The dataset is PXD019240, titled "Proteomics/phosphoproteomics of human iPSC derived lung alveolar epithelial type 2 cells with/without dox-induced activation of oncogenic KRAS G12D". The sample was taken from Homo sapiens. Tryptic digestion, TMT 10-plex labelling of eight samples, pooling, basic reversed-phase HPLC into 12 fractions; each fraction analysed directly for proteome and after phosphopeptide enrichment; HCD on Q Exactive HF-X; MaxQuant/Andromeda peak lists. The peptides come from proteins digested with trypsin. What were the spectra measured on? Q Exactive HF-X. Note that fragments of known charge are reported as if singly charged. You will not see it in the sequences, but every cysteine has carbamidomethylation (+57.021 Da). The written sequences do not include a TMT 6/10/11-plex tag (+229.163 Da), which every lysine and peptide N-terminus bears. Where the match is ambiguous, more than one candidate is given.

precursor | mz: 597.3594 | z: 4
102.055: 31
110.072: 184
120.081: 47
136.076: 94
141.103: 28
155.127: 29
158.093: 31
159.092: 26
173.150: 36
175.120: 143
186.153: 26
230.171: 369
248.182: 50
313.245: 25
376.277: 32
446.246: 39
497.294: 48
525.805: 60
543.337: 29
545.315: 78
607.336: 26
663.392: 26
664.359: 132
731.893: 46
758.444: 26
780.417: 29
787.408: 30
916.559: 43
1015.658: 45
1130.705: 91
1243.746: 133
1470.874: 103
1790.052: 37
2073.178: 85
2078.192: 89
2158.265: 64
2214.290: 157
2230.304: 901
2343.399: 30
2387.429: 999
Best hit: SEVIKNNLNPTWKR - very likely, 90%
Modified residues: only the fixed ones; Chemical formula: C99[13C]12H183N26[15N]3O28; Precursor mass error: -0.7 ppm; Share of listed intensity explained: 23%; Bonds covered: 6 of 13; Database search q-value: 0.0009; Observed mass: 2385.408 Da; Order not shown by the fragments: S1-E2, I4-K5, L8-N9, P10-K13
Peak labels: 175.120 y1, 916.559 y5, 446.246 b2, 545.315 b3, 1015.658 b5, 1243.746 b7, 1470.874 b9, 158.093 y1-NH3, 102.055 immonium E, 159.092 immonium W, 230.171 tag ion